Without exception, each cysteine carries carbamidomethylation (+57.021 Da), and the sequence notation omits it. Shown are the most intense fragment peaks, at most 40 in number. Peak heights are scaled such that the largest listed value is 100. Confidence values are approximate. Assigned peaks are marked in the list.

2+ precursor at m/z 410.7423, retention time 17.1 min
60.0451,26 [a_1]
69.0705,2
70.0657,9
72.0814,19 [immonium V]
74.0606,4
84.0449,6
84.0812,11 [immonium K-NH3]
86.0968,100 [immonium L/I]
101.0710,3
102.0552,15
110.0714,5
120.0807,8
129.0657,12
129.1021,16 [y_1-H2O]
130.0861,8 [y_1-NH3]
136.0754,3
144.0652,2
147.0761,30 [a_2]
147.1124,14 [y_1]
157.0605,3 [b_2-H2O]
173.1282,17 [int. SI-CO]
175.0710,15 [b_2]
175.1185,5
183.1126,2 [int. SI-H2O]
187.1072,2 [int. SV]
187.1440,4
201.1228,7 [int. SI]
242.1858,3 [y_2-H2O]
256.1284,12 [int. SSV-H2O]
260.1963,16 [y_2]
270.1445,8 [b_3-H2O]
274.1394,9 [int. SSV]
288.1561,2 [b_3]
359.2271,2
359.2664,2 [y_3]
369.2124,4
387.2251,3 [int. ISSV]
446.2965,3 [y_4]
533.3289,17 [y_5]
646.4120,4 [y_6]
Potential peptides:
1. SSISSVLK [99%]
Modifications: none | Formula: C35H65N9O13 | Intensity explained: 80% | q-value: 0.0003 | Order taken from the database: none

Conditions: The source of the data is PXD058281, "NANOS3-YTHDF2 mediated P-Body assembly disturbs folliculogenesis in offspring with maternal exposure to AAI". Sample from Mus musculus. Recorded for this sample: extract: DDX6 immunoprecipitation. Cleaved with trypsin. Precursors were fragmented using HCD; instrument: Q Exactive HF.